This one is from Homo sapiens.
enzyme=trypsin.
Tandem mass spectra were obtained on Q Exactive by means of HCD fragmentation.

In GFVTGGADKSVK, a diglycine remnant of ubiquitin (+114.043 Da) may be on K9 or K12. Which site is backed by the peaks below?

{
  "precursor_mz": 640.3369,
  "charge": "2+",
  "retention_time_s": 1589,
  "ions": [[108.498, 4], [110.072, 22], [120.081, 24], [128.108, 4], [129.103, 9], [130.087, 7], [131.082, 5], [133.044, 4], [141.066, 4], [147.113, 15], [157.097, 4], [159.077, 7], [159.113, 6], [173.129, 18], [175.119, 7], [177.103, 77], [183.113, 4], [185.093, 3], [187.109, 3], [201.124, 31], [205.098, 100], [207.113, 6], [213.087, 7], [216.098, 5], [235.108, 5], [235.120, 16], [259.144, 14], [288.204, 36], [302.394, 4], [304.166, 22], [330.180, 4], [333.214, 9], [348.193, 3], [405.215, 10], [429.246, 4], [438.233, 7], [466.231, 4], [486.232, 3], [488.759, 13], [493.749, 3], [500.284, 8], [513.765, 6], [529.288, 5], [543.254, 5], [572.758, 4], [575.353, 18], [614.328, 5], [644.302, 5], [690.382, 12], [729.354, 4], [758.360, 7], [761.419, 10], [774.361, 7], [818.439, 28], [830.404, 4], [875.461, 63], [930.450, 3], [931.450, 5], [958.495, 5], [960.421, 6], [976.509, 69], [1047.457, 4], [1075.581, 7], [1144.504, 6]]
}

GFVTGGADK[GG]SVK, with K9 as the site. K9 fits y1 at 147.113 and y3 at 333.214; the alternative, K12, fails to.

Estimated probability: 99%
Explained peaks:
- y1 +K, 147.113
- y3 +SV, 333.214
- y4 +K[GG], 575.353
- y5 +D, 690.382
- y6 +A, 761.419
- y7 +G, 818.439
- y8 +G, 875.461
- y8(2+), 438.233
- y9 +T, 976.509
- y9(2+), 488.759
- y10 +V, 1075.581
- b2 +GF, 205.098
- b3 +V, 304.166
- b4 +T, 405.215
- y1-18, 129.103
- y1-17, 130.087
- y9-18, 958.495
- y10-18(2+), 529.288
- a2, 177.103
- int(TG-28), 131.082
- int(TG-18), 141.066
- int(TG), 159.077
- int(SV-28), 159.113
- int(VT-28), 173.129
- int(VT-18), 183.113
- int(SV), 187.109
- int(VT), 201.124
- int(TGG), 216.098
- int(K[GG]S), 330.180
- int(FVT), 348.193
- int(K[GG]SV), 429.246
- int(GADK[GG]), 486.232
- immonium F, 120.081